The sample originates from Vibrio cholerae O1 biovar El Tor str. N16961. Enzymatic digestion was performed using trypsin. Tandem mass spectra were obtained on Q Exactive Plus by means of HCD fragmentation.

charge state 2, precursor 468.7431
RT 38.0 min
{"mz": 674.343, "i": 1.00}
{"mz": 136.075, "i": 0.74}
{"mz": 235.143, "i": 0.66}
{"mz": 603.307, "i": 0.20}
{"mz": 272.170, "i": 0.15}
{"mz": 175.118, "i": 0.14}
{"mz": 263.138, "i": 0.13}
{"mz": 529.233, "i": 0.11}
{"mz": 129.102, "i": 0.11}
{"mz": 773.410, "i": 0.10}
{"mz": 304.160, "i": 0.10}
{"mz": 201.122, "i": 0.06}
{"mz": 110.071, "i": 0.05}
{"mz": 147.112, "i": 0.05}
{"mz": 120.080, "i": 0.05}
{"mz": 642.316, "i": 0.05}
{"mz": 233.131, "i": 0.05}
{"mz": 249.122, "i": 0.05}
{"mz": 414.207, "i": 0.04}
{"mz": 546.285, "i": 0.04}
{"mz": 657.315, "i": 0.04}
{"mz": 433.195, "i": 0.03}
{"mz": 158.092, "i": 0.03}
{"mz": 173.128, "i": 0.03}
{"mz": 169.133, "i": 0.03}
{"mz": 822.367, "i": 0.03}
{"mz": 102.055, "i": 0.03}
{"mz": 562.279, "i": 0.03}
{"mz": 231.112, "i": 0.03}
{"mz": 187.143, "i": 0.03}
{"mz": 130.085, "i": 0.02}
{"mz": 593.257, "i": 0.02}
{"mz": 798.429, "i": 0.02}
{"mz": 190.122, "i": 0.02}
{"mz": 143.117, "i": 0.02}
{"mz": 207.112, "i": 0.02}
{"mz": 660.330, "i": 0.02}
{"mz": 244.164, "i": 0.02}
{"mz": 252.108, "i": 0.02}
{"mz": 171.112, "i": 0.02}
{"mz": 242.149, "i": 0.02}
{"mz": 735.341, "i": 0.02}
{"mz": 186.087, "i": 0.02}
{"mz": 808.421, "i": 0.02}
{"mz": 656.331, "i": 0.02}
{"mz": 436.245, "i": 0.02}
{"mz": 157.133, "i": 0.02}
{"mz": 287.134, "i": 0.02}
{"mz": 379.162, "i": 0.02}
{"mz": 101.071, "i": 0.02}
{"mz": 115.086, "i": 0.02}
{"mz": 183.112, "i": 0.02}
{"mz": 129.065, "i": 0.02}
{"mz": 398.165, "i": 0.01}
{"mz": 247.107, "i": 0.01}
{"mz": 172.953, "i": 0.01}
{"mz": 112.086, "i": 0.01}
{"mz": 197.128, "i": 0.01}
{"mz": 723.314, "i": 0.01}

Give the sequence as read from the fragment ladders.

The precursor is at m/z 468.7431, its charge is 2+, and its neutral mass is 935.472 Da.

The y series is read from the C-terminus and starts from water plus a proton (19.018):
y1 175.118: +156.100 = R
y2 304.160: +129.042 = E
y4 546.285: +242.125 = a mass that would fit E + L/I, or K + N
y5 603.307: +57.022 = G
y6 674.343: +71.036 = A
y7 773.410: +99.067 = V
From the final y ion to the full peptide (MH+): 163.07 = Y

Result: YVAG<gap 242.125>ER, incomplete where a mass is shown.

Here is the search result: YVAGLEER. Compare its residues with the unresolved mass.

Gap 242.125 -> LE (242.127)
Whole peptide: calculated 935.471 Da, measured 935.472.

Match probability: 0.99
Fragment matches:
y1 +R	175.118
y2 +E	304.160
y4 +LE	546.285
y5 +G	603.307
y6 +A	674.343
y7 +V	773.410
b2 +YV	263.138
y1-NH3	158.092
y2-NH3	287.134
y6-H2O	656.331
y6-NH3	657.315
a2	235.143
int(AG-CO)	101.071
int(AG)	129.065
int(VA-CO)	143.117
int(VA)	171.112
int(AGL)	242.149
imm. E	102.055
imm. R-NH3	112.086
imm. Y	136.075